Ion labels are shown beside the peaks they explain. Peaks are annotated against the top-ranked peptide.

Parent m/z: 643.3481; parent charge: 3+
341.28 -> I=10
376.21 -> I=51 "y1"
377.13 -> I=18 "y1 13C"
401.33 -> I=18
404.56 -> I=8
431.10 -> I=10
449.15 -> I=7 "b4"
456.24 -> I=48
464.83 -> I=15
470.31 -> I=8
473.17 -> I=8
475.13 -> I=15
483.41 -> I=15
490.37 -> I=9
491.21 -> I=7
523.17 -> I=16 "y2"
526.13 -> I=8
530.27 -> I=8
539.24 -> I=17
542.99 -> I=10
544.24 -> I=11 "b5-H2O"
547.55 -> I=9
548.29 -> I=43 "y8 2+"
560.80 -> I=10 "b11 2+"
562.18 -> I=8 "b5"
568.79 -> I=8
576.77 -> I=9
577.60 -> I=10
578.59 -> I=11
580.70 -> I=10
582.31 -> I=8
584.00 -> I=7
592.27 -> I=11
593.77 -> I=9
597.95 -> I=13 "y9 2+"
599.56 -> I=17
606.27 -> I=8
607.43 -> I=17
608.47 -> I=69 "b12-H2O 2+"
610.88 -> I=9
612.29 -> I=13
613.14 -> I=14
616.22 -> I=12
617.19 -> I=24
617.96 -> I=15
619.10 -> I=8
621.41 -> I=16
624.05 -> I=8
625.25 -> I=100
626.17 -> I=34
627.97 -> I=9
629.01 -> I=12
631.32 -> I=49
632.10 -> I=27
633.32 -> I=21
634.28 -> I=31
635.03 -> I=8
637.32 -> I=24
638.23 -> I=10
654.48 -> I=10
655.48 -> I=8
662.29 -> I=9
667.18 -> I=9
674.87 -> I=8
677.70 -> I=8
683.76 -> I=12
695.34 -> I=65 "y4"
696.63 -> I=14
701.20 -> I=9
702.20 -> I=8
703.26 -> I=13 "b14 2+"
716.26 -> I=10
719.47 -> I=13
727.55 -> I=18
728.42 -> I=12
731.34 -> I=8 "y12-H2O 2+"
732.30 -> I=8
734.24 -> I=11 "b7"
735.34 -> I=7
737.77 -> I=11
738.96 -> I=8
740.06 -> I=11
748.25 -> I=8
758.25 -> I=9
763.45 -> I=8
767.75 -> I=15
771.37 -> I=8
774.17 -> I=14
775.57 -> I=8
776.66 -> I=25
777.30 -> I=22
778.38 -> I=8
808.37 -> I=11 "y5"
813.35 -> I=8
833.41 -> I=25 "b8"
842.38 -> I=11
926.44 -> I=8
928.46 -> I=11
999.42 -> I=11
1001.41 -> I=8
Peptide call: EGYVLTAVEGTIGDFK(tmt)
ID confidence: firm, 99%
Mods: a TMT 6/10/11-plex tag on K16; Monoisotopic mass: 1927.0141 Da; Intensity explained: 25%; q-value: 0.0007; Stretches of unproven order: E1-V4, T6-A7, E9-T11, G13-D14

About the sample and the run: Biological source: Homo sapiens. The peptides come from proteins digested with trypsin. The peptide ions were fragmented by CID; the mass spectrometer was Orbitrap Fusion. Fragment tolerance: 0.5 m/z.